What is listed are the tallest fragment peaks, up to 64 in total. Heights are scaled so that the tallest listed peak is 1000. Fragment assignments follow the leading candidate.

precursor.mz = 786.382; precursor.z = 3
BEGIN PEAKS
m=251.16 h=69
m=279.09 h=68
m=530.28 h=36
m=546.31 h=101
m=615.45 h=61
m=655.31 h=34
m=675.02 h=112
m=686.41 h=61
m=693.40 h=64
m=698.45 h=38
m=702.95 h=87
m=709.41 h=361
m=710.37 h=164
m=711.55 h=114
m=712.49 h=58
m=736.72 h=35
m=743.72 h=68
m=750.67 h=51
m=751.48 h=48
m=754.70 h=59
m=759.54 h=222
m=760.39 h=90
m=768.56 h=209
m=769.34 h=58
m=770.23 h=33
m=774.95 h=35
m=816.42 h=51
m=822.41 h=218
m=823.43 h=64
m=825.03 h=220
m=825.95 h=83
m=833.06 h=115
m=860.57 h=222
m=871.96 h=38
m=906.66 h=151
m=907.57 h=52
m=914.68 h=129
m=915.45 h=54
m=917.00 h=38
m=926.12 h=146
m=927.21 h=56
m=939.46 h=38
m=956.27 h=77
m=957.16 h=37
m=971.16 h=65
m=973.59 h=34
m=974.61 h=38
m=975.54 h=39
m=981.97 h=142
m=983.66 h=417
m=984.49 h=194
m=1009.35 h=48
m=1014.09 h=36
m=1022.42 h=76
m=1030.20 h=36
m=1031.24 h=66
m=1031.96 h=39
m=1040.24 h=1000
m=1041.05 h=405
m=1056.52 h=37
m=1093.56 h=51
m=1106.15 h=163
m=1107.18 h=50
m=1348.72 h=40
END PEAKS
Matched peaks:
y5 546.31
y6 709.41
y7 822.41
y9 1022.42
y10 1093.56
y13 1348.72
y13++ 675.02
y16++ 860.57
y17++ 926.12
y18++ 983.66
y19++ 1040.24
b2 279.09
b8 1009.35
b14++ 768.56
b15++ 825.03
b16++ 906.66
b13-H2O++ 702.95
b14-H2O++ 759.54
a2 251.16
y6 M+1 710.37
y7 M+1 823.43
Peptide: FMIDMFSHPGTASLLYVNDAK, almost certain
Modified residues: none; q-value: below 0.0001; Neutral mass: 2356.124 Da

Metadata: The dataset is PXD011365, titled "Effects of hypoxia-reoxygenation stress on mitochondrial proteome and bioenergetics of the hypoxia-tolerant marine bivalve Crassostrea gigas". Material from Magallana gigas was analysed. The sample: material: gill mitochondria; extract: phosphoprotein-enriched mitochondrial proteins. The peptides come from proteins digested with trypsin. Low-resolution MS/MS; allow 0.5 m/z on fragment masses.